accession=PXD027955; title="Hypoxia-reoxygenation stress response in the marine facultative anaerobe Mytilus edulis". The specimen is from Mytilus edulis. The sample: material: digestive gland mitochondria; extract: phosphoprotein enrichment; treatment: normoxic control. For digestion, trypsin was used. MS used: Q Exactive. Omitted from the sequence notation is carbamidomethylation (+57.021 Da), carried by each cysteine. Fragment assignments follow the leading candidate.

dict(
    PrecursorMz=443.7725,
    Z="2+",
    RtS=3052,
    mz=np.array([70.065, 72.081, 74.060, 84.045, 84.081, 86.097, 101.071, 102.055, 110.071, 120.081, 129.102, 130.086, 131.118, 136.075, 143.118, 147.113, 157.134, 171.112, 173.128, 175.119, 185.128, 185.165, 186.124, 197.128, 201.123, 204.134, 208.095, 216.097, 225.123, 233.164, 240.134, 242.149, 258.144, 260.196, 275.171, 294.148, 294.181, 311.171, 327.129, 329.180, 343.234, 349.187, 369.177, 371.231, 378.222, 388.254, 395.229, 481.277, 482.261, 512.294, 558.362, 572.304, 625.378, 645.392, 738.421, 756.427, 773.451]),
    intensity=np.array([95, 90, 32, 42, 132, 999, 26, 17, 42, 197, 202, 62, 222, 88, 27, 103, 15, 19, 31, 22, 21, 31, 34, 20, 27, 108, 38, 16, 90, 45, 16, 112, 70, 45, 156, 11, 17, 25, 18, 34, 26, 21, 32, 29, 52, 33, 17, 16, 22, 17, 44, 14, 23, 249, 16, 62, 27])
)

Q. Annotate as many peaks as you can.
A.
| m/z | ion |
|---|---|
| 86.097 | imm L/I |
| 645.392 | y7+ |
| 129.102 | y1-H2O+ |
| 275.171 | y3+ |
| 84.081 | imm K-NH3 |
| 242.149 | b2+ |
| 204.134 | y2+ |
| 147.113 | y1+ |
| 225.123 | b2-NH3+ |
| 258.144 | y3-NH3+ |
| 130.086 | y1-NH3+ |
| 756.427 | y8-NH3+ |
| 378.222 | y8-H2O++ |
| 558.362 | y6+ |
| 84.045 | imm Q-NH3 |
| 186.124 | y2-H2O+ |
| 329.180 | b3+ |
| 388.254 | y4+ |
| 173.128 | int. SL-CO |
| 371.231 | y4-NH3+ |
| 773.451 | y8+ |
| 201.123 | int. SL |
| 143.118 | int. LG-CO |
| 101.071 | imm Q |
| 311.171 | b3-H2O+ |
| 482.261 | b5-NH3+ |
| 185.128 | int. LA |
| 171.112 | int. LG |
| 481.277 | b5-H2O+ |
| 216.097 | int. QS |
| 157.134 | int. LA-CO |

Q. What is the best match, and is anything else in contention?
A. LQSLGLAGK
Match confidence: very strong
Other possibilities: none found